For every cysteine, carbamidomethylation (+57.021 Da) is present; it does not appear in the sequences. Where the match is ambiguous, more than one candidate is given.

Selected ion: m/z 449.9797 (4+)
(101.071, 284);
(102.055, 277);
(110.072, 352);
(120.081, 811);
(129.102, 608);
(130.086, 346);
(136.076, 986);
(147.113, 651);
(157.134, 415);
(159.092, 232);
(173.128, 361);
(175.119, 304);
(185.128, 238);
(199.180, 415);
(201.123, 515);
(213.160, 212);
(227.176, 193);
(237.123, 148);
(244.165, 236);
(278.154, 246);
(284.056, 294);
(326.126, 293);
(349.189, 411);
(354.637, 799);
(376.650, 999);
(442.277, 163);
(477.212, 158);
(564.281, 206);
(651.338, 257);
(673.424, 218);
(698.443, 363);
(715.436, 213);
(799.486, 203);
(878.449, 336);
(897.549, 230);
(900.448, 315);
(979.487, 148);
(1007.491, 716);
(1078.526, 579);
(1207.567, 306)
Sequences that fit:
1. DLQHRLDEAEQIAMK (very high, 99%)
PTMs: none
Error: +0.6 ppm
Bonds covered: 7 of 14
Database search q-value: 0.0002
Precursor neutral mass: 1795.890 Da
Residues the ladder does not order: D1-D7, Q11-I12
Labelled peaks: 147.11: y1, 278.15: y2, 349.19: y3, 878.45: b7, 1007.49: b8, 1078.53: b9, 1207.57: b10, 129.10: y1-H2O, 130.09: y1-NH3, 477.21: b4-NH3, 201.12: a2, 101.07: imm Q, 102.06: imm E, 110.07: imm H

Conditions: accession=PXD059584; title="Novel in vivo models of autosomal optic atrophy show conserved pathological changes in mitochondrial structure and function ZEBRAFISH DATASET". This one is from Danio rerio. Experimental condition: material: larval heads. Proteins were proteolysed with trypsin. Spectra from Q Exactive. Fragment m/z values are singly charged equivalents where a charge could be assigned, and as recorded otherwise.